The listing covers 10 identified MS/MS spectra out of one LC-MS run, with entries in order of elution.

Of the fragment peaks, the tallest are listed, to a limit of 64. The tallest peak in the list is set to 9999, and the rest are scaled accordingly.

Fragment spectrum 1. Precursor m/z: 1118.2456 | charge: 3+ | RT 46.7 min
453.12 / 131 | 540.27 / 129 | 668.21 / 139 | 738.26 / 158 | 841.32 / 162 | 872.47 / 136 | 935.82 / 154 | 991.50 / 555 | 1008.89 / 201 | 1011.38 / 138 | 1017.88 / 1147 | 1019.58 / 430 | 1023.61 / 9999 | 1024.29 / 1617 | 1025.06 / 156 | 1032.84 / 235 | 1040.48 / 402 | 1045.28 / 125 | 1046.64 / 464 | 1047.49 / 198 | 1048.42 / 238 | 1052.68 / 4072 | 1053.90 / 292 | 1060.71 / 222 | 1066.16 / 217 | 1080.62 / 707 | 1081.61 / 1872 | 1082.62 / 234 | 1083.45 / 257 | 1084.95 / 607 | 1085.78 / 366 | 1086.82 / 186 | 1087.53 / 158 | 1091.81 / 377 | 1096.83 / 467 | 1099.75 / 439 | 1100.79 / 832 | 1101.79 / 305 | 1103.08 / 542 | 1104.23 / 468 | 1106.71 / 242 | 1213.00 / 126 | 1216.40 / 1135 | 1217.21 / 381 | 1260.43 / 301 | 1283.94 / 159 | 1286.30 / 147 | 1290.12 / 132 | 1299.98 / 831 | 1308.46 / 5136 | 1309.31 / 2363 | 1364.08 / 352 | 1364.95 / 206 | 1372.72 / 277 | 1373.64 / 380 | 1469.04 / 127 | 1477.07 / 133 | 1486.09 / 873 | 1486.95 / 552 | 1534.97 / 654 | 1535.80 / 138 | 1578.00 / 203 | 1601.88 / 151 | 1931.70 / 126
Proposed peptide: TPSPPEEPSPLPSPTASPNHTLAPASPAPVRPR
Reliability: 90%
Monoisotopic mass: 3351.7212 Da; Mass error: -1.8 ppm; Backbone bonds with an ion: 7 of 32
Identified fragments:
ion	m/z
y30^3+	1023.61
y26^2+	1308.46
b21-18^2+ or y31^3+	1052.68
y24^2+	1216.40
y29^2+	1486.09
y11-18	1100.79
a10	991.50
b10	1019.58
y11-18 M+1	1101.79
y27^2+	1372.72
y31^2+	1578.00

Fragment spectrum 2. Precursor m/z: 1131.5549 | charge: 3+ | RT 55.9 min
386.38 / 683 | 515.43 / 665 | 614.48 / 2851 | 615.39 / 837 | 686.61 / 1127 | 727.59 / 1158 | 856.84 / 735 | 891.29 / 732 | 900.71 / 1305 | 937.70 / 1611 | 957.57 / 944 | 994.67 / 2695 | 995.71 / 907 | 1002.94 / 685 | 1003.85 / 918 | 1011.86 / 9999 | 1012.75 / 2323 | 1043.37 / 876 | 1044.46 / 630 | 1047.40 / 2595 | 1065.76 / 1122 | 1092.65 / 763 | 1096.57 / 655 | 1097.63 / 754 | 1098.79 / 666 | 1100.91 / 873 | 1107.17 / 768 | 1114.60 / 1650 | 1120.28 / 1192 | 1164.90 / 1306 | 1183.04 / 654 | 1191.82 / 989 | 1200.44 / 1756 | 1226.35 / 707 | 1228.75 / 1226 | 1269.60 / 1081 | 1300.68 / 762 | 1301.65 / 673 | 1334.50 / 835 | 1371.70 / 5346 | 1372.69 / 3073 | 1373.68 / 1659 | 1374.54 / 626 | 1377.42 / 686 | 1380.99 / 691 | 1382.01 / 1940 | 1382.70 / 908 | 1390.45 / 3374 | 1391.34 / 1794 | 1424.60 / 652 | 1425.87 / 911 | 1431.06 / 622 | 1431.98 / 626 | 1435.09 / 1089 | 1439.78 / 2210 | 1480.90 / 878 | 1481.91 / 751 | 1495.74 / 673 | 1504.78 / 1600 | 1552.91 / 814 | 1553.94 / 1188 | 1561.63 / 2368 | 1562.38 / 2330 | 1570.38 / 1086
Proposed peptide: RPAISPAYSNENAPGSWNGDQDAGPLLVENPR
Reliability: 90%
Monoisotopic mass: 3391.6181 Da; Mass error: +7.3 ppm; Backbone bonds with an ion: 14 of 31
Identified fragments:
ion	m/z
y19^2+	1011.86
b13	1371.70
b27^2+	1390.45
b13 M+1	1372.69
y5	614.48
y9	994.67
y20^2+	1047.40
b30^2+ or y30-18^2+	1561.63
b28^2+	1439.78
b23^2+	1200.44
y8	937.70
b22^2+	1164.90
b24^2+	1228.75
y6	727.59
b13^2+	686.61
y10	1065.76
y27^2+	1435.09
y30^2+	1570.38
y27-18^2+	1425.87
y9 M+1	995.71
y14	1480.90
b20^2+	1043.37
y5 M+1	615.39
b21^2+	1107.17
b12	1300.68
y14 M+1	1481.91
y26-18^2+	1377.42
y3	386.38
b12 M+1	1301.65
y4	515.43

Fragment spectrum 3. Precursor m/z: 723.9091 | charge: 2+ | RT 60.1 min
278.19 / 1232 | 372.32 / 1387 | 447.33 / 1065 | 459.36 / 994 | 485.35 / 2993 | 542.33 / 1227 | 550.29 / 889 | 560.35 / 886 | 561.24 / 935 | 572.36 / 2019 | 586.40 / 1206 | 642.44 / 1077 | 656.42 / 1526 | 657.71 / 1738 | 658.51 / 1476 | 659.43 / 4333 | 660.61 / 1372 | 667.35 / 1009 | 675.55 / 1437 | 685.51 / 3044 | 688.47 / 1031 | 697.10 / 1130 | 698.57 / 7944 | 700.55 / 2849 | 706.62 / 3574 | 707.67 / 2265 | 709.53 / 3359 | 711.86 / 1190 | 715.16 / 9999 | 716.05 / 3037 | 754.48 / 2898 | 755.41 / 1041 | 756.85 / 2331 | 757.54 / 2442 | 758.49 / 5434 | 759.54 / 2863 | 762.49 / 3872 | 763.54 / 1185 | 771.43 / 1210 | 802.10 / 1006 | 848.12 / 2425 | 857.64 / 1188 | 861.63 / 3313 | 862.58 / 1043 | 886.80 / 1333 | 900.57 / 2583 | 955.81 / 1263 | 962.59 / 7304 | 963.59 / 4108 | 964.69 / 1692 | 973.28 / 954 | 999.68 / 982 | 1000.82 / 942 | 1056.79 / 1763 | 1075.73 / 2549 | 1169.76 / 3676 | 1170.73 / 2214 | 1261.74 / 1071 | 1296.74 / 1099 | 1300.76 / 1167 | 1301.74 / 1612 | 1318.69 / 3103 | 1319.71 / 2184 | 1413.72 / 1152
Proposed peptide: KGWLTVSNIGIMK
Reliability: 99%
Monoisotopic mass: 1445.8065 Da; Mass error: -1.9 ppm; Backbone bonds with an ion: 11 of 12; Protein: Dynamin-3 (Dnm3, Q8BZ98)
Identified fragments:
ion	m/z
prec-18^2+	715.16
y9	962.59
y9 M+1	963.59
y7	762.49
b11	1169.76
y8	861.63
y12	1318.69
b6	685.51
b4	485.35
b7-18	754.48
y10	1075.73
b11 M+1	1170.73
y12 M+1	1319.71
b10	1056.79
y12-17	1301.74
y6	675.55
b3	372.32
y2	278.19
b5	586.40
y7 M+1	763.54
b12	1300.76
y11	1261.74
y8 M+1	862.58
b7-18 M+1	755.41
b9	999.68

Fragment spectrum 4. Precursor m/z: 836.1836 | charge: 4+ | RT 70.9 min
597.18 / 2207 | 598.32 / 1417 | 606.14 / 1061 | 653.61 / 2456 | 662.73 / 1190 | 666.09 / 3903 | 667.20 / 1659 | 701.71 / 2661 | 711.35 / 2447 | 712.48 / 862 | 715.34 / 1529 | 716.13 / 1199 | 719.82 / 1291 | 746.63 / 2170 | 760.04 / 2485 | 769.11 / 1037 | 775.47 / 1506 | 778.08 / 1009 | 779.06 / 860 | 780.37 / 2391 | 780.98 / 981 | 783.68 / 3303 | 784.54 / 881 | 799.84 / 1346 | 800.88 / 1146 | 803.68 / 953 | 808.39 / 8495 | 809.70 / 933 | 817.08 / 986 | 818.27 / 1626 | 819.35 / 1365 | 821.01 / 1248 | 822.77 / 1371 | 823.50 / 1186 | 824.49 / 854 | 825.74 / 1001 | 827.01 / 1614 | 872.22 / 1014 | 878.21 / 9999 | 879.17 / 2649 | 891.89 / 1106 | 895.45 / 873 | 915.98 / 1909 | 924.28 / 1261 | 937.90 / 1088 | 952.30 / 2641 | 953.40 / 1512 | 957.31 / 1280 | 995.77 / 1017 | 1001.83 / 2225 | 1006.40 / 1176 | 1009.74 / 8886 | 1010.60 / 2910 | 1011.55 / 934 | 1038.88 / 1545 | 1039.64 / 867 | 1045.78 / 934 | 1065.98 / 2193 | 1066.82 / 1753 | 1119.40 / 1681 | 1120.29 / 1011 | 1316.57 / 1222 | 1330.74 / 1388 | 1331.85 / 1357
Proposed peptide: IPEEELPPISPEHSVEEVHQAVLNLHSIAK
Reliability: 90%
Monoisotopic mass: 3340.7303 Da; Mass error: -7.5 ppm; Backbone bonds with an ion: 7 of 29; Protein: DIS3-like exonuclease 2 (Dis3l2, Q8CI75)
Identified fragments:
ion	m/z
y24^3+	878.21
b7	808.39
y12^2+	666.09
b21^3+	783.68
b6	711.35
y20^2+	1119.40
y12	1330.74
y12 M+1	1331.85
b17^2+	957.31
b18^2+ or y18^2+	1006.40
y8	895.45
b6 M+1	712.48

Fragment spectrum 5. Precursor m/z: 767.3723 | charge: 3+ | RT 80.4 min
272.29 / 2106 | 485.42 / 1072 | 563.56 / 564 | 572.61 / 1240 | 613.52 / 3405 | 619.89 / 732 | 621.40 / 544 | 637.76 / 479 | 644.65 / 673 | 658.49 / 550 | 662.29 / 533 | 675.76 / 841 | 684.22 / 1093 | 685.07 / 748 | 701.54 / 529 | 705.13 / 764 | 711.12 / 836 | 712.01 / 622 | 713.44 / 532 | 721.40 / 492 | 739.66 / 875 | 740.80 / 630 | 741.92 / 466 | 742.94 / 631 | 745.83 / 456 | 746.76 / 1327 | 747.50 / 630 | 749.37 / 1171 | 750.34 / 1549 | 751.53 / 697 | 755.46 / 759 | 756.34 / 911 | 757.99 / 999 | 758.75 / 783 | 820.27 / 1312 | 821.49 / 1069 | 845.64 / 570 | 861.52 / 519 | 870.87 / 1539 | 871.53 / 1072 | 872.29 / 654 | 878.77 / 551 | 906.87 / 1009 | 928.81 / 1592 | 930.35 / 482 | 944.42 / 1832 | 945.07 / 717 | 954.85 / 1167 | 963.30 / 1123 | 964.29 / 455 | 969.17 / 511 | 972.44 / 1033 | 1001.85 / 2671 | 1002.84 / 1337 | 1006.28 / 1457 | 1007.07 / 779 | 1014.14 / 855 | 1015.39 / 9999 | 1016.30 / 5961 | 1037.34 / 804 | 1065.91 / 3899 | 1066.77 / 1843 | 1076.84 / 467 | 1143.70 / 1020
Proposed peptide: GLGADFTFGFIQVMDGEKDPR
Reliability: 99%
Monoisotopic mass: 2299.0943 Da; Mass error: +0.3 ppm; Backbone bonds with an ion: 9 of 20; Protein: MMS19 nucleotide excision repair protein homolog (Mms19, Q9D071)
Identified fragments:
ion	m/z
b19^2+	1015.39
y19^2+	1065.91
y17^2+	1001.85
y2	272.29
y16^2+	944.42
y15^2+	870.87
y13^2+	746.76
y14^2+ or b16-18^2+	820.27
y18^2+	1037.34
b7	662.29
y6	701.54
y8-17	930.35

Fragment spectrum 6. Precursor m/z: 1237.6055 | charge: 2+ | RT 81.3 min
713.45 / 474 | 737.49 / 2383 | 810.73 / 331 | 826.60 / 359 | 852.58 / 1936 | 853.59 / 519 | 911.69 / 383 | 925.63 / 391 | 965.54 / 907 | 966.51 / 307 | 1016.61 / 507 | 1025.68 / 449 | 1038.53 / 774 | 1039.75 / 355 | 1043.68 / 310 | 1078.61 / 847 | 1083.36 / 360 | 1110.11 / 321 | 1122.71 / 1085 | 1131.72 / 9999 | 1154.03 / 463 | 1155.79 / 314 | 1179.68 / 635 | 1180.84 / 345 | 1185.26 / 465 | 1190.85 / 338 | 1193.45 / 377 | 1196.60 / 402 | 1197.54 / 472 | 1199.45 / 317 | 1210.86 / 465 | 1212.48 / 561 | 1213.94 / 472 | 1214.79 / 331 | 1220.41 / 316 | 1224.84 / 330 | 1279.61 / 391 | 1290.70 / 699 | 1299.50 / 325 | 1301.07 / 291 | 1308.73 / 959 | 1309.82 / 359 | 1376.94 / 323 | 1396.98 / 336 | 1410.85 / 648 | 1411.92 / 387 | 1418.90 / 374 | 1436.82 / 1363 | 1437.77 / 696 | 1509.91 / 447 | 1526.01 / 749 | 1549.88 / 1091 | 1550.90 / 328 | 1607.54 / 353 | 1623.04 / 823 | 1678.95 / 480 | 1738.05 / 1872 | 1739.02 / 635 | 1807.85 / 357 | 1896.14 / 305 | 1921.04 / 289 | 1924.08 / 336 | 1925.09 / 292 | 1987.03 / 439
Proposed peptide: IVPDEIEEIKETLIDWC(+57.02)DEK
Reliability: 99%
Monoisotopic mass: 2473.1934 Da; Mass error: +1.2 ppm; Backbone bonds with an ion: 13 of 19; Protein: Gephyrin (Gphn, Q8BUV3)
Identified fragments:
ion	m/z
y18^2+	1131.72
y5	737.49
y6	852.58
b15	1738.05
y11	1436.82
y12	1549.88
y18-18^2+	1122.71
y10	1308.73
y7	965.54
y8	1078.61
b14	1623.04
b9	1038.53
y10-18	1290.70
y11 M+1	1437.77
y9	1179.68
b15 M+1	1739.02
y6 M+1	853.59
y13	1678.95
y16^2+	1025.68
b13	1509.91
b8	925.63
y10 M+1	1309.82
y9 M+1	1180.84
b12	1396.98
b16	1924.08
y12 M+1	1550.90
y7 M+1	966.51
a16	1896.14
b16 M+1	1925.09
y15	1921.04

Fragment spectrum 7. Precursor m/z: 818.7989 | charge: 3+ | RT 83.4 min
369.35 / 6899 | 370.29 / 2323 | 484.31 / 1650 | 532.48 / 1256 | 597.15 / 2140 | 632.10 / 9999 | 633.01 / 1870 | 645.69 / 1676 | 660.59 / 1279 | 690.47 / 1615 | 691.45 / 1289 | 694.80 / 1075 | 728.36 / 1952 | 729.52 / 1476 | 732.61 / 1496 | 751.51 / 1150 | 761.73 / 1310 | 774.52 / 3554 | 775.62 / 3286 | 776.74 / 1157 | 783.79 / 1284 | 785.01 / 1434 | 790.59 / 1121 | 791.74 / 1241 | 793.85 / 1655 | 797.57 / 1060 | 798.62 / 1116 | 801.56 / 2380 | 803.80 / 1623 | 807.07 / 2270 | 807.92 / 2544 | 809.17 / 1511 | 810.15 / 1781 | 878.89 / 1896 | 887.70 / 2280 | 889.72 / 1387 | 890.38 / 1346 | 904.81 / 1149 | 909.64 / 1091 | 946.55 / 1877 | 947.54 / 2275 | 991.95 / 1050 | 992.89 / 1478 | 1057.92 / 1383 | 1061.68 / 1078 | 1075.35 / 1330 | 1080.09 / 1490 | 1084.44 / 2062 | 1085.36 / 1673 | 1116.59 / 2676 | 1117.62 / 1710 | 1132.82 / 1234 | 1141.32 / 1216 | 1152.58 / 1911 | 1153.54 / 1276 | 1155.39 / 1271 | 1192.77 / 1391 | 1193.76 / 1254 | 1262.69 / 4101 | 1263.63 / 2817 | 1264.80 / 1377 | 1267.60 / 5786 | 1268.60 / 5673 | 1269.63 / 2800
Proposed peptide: VLKPVVELLSNPDYINQMLLR
Reliability: 99%
Monoisotopic mass: 2453.3716 Da; Mass error: +1.3 ppm; Backbone bonds with an ion: 9 of 20; Protein: Sorting nexin-25 (Snx25, Q3ZT31)
Identified fragments:
ion	m/z
y10^2+	632.10
y10	1262.69
y6	774.52
y10 M+1	1263.63
y7	887.70
b11^2+	597.15
b19^2+	1084.44
b12^2+	645.69
y12^2+	732.61
b11	1192.77
y18^2+	1057.92
y5	660.59
y4	532.48
b11 M+1	1193.76
b9	991.95

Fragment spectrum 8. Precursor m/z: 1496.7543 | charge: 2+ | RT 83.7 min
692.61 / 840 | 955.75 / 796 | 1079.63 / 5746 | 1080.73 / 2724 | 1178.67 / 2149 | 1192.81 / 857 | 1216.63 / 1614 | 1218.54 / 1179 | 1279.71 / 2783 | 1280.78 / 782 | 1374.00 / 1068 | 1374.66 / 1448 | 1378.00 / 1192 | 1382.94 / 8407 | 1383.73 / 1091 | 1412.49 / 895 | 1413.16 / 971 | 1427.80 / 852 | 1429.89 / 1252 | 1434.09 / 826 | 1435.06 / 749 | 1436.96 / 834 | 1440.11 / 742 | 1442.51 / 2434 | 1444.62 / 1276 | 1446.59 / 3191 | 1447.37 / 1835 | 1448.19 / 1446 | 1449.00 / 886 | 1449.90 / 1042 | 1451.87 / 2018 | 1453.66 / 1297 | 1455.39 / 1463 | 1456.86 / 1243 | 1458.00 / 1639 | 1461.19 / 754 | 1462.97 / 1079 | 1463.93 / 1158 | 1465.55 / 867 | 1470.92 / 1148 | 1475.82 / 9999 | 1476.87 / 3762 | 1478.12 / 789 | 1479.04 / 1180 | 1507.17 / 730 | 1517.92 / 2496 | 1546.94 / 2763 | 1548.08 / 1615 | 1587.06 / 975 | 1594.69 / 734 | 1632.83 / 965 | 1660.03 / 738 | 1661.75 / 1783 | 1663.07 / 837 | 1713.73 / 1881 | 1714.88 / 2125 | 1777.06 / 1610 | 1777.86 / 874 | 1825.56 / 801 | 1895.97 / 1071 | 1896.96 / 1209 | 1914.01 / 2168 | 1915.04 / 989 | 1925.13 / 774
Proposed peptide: LDPLGISC(+57.02)VNFDDAPVTVSSNVDLAVFK
Reliability: 90%
Monoisotopic mass: 2991.4899 Da; Mass error: +1.4 ppm; Backbone bonds with an ion: 12 of 27; Protein: Isoform 4 of 2-oxoglutarate dehydrogenase complex component E1 (Ogdh, Q60597-4)
Identified fragments:
ion	m/z
y14	1475.82
y26^2+	1382.94
y10	1079.63
y14 M+1	1476.87
b13	1446.59
y12	1279.71
y15	1546.94
y10 M+1	1080.73
b14	1517.92
b18	1914.01
y11	1178.67
b16 M+1	1714.88
b16	1713.73
y16	1661.75
y15 M+1	1548.08
b11	1216.63
y17	1777.06
b18-18	1895.97
b18 M+1	1915.04
y17 M+1	1777.86
y22^2+	1192.81
y6	692.61
b9	955.75
y12 M+1	1280.78
y27^2+	1440.11

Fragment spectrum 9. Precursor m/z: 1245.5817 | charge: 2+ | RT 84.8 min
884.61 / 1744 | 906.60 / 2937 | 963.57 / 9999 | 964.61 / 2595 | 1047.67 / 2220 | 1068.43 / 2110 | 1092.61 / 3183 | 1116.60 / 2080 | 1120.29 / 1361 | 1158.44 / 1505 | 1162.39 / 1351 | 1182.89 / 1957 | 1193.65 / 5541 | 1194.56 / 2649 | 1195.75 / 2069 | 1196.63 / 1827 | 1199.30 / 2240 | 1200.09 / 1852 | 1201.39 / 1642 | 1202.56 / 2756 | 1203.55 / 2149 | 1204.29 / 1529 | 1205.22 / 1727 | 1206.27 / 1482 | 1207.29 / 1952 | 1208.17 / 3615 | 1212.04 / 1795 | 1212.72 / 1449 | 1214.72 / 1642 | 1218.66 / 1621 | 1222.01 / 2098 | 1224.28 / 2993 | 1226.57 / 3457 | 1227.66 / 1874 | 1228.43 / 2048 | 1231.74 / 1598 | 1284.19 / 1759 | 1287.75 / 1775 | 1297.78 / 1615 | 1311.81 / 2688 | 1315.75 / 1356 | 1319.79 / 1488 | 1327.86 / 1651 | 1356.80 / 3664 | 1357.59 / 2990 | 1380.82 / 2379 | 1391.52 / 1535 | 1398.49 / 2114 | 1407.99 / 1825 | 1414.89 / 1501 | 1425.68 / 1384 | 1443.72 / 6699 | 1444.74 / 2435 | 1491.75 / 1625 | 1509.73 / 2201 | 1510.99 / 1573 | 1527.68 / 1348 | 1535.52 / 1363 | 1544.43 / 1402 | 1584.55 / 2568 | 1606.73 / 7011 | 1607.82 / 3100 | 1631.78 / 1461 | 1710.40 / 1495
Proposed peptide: WAAELAELYSYTEGPEFLMNR
Reliability: 90%
Monoisotopic mass: 2489.1573 Da; Mass error: -3.4 ppm; Backbone bonds with an ion: 7 of 20; Protein: Striatin-interacting protein 1 (Strip1, Q8C079)
Identified fragments:
ion	m/z
y8	963.57
y13	1606.73
y12	1443.72
y10	1193.65
y11	1356.80
y9	1092.61
y13 M+1	1607.82
y7	906.60
y10 M+1	1194.56
y8 M+1	964.61
y12 M+1	1444.74
b12-18	1380.82
b9	1047.67
b13-18	1509.73
b10-18	1116.60
b8	884.61
b11	1297.78
y12-18	1425.68
b13	1527.68

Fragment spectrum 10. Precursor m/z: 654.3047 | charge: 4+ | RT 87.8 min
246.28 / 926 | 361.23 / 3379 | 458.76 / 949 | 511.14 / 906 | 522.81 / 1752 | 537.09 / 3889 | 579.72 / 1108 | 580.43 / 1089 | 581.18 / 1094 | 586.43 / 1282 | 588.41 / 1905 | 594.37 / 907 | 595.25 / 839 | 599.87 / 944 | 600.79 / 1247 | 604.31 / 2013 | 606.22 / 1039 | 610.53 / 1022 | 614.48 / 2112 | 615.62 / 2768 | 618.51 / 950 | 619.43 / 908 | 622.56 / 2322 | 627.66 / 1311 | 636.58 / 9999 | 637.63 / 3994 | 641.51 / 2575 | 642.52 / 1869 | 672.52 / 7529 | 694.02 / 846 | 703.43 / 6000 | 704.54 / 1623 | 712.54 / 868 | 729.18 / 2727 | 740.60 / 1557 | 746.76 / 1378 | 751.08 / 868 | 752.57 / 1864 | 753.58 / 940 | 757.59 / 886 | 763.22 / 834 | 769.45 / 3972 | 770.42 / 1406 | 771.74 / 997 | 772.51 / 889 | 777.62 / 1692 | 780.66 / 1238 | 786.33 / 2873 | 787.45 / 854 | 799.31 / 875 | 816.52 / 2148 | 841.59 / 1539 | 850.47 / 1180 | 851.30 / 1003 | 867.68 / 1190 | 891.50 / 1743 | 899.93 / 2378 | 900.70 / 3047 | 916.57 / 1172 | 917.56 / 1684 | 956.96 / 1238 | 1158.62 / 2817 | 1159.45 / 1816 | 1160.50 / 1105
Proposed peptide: IYDDDFFQNLDGVANALDNIDAR
Reliability: 99%
Monoisotopic mass: 2613.1983 Da; Mass error: -3.3 ppm; Backbone bonds with an ion: 13 of 22; Protein: Ubiquitin-like modifier-activating enzyme 1 (Uba1, Q02053)
Identified fragments:
ion	m/z
b10^2+	636.58
y13^2+	672.52
y6	703.43
b6	769.45
y10^2+	537.09
y3	361.23
y15^2+	786.33
b9	1158.62
y14^2+	729.18
b16^2+	899.93
y7	816.52
b5-18	604.31
y5	588.41
b9 M+1	1159.45
y6 M+1	704.54
b6 M+1	770.42
y11^2+	586.43
b7	916.57
y2	246.28
a5	594.37
b11^2+	694.02

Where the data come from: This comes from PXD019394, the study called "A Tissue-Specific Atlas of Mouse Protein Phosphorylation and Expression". The origin of the sample is Mus musculus. Sample details: run type: fraction series; material: brain; extract: whole proteome, in-gel tryptic digest; fraction: 5. Digestion of the proteins employed trypsin. Peptides were fragmented with CID and the spectra were recorded on LTQ Orbitrap. Fragment masses are of low resolution, good to about 0.5 m/z.